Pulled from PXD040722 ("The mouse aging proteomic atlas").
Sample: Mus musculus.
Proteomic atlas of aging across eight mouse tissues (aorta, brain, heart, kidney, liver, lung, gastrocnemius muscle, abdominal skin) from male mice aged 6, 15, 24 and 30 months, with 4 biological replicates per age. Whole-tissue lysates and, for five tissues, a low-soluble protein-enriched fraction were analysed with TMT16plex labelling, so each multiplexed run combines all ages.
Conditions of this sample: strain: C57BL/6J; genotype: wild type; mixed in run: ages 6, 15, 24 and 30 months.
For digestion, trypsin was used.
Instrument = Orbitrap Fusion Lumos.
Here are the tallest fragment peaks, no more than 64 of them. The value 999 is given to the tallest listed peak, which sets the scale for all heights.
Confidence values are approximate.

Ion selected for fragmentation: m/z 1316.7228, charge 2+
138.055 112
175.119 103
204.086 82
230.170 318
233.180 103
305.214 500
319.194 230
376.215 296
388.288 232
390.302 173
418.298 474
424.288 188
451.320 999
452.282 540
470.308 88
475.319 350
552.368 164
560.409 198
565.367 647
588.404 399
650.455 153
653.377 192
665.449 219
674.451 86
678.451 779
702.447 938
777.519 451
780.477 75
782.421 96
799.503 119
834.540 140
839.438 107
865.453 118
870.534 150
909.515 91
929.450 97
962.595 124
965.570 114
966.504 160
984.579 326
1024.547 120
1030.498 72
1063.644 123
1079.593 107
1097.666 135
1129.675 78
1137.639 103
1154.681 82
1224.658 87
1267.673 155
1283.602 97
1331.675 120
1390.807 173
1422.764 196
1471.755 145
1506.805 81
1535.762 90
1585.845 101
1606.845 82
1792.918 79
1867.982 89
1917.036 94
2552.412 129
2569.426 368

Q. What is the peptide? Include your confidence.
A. (+304.21)-FLLVGQTM(+15.99)PTSLDEDLTK(+304.21) 99%

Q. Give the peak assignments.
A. 451.320 y1 +K(+304.21); 552.368 y2 +T; 665.449 y3 +L; 780.477 y4 +D; 909.515 y5 +E; 1024.547 y6 +D; 1137.639 y7 +L; 1224.658 y8 +S; 1422.764 y10 +PT; 452.282 b1 +(+304.21)-F; 565.367 b2 +L; 678.451 b3 +L; 777.519 b4 +V; 834.540 b5 +G; 962.595 b6 +Q; 1063.644 b7 +T; 1606.845 y12-CH4SO; 424.288 a1; 650.455 a3; 305.214 intact tag

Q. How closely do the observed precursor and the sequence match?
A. m/z calculated: 1316.7236. Resulting error: -0.6 ppm.

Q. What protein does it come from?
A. Ubiquitin carboxyl-terminal hydrolase 24 (Usp24, B1AY13), residues 1242 to 1259.

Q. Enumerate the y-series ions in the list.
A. y1, y2, y3, y4, y5, y6, y7, y8 and y10.

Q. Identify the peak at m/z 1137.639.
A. The peak at m/z 1137.639 is the ion y7, which here means the last 7 residues (LDEDLTK), charge 1+.